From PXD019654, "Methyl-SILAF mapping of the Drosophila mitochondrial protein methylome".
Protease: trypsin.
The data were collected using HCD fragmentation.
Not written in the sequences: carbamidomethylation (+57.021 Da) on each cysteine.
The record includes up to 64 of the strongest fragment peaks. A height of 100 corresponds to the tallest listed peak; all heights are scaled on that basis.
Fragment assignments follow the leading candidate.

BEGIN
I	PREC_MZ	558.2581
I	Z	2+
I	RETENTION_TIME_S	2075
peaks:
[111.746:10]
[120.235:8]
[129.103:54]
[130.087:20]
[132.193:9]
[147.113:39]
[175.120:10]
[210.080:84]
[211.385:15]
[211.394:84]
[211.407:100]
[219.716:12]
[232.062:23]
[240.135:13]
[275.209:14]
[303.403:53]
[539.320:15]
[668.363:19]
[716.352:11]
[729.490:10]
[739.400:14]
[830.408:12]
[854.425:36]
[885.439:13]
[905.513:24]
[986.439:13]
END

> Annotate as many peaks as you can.
147.113 y1 +K
275.209 y2 +K
539.320 y4 +TY
668.363 y5 +E
739.400 y6 +A
854.425 y7 +D
129.103 y1-H2O
130.087 y1-NH3

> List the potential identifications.
GGM(ox)DAETYKK - 0.99

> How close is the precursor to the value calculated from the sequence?
The expected m/z is 558.2555, making the error +4.6 ppm.

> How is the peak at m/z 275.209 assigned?
Identity of m/z 275.209: y2 - the last 2 residues (KK), charge 1+.

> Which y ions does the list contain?
y1, y2, y4, y5, y6 and y7.